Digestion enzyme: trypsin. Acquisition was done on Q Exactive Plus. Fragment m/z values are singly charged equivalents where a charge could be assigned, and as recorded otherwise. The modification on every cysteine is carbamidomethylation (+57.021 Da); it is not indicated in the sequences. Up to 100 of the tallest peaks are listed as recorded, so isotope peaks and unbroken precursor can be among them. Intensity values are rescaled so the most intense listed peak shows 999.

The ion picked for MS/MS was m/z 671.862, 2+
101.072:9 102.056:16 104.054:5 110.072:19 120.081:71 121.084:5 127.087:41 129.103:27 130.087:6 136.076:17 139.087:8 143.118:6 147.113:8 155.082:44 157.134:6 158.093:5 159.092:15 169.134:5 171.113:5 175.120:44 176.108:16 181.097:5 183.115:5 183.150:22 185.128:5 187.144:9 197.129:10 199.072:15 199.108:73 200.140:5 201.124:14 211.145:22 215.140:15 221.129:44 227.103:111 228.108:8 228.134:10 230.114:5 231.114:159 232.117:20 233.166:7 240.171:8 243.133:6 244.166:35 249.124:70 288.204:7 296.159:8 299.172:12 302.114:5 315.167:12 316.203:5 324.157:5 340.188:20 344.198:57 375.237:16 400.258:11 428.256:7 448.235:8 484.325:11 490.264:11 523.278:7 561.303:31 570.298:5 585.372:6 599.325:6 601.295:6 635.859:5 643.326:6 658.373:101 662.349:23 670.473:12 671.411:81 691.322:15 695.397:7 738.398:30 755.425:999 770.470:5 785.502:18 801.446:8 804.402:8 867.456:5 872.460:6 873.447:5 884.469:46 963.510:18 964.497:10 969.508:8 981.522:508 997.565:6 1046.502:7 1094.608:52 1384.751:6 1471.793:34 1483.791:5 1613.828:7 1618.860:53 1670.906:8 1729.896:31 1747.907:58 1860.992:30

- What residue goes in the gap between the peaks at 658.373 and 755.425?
  The gap equals 97.052 and corresponds to proline (P), which has a residue mass of 97.053.

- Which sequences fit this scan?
  FTLPEPPLCLR (confidence 0.85) or FTLPEPPICLR (confidence 0.10)
The I/L forms fit the peaks equally well.

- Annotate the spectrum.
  {"102.056": "imm(E)", "120.081": "imm(F)", "121.084": "imm(F)+i", "158.093": "y1-NH3", "175.120": "y1", "183.150": "int(LP-CO)", "187.144": "int(TL-CO)", "197.129": "int(TL-H2O)", "199.108": "int(PE-CO)", "211.145": "int(LP)", "215.140": "int(TL)", "221.129": "a2", "227.103": "int(PE)", "228.108": "int(PE)+i", "231.114": "b2-H2O", "232.117": "b2-H2O+i", "249.124": "b2", "288.204": "y2", "324.157": "int(PEP)", "340.188": "int(LPE)", "344.198": "b3-H2O", "448.235": "y3", "570.298": "b5-H2O", "658.373": "y5", "738.398": "y6-NH3", "755.425": "y6", "884.469": "y7", "963.510": "y8-H2O", "964.497": "y8-NH3", "981.522": "y8", "1094.608": "y9"}

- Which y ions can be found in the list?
  y1, y2, y3, y5, y6, y7, y8 and y9.